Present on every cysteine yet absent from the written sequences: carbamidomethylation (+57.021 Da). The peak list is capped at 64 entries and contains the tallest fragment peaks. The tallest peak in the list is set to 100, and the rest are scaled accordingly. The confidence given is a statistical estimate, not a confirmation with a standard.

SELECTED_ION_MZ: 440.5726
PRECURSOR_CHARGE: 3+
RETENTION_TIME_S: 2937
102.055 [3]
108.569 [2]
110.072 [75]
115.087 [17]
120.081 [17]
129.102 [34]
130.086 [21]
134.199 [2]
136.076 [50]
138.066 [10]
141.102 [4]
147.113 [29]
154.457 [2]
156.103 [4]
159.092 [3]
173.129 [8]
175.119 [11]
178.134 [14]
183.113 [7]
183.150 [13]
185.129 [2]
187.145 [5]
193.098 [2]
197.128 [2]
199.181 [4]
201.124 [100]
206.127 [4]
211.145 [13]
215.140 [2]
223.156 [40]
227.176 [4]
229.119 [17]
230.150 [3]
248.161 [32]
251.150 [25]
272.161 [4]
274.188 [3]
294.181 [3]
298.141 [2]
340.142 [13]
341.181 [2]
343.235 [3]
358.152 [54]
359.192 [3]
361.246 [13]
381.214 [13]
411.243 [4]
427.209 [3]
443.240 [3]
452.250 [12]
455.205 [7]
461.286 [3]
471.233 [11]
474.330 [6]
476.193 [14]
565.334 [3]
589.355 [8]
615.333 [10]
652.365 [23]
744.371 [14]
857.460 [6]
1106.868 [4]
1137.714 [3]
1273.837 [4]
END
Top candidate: GYHIPYDLLTK - 0.99
Mods: none; Monoisotopic mass: 1318.6921 Da; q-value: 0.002; Precursor neutral mass: 1318.696 Da; Residues the ladder does not order: G1-H3, P5-Y6
Matched peaks:
110.07 H immonium
129.10 y1-H2O
130.09 y1-NH3
136.08 Y immonium
147.11 y1
193.10 a2
230.15 y2-H2O
248.16 y2
340.14 b3-H2O
343.24 y3-H2O
358.15 b3
361.25 y3
443.24 a4
471.23 b4
474.33 y4
589.36 y5
Another precursor seems to contribute: DLSLASFK (2+), giving b2 229.12, y2 294.18, y3 381.21, y4 452.25, y5 565.33, y6 652.37

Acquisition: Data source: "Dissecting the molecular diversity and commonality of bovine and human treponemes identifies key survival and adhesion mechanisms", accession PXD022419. The digestion used trypsin. The spectra were recorded on Q Exactive.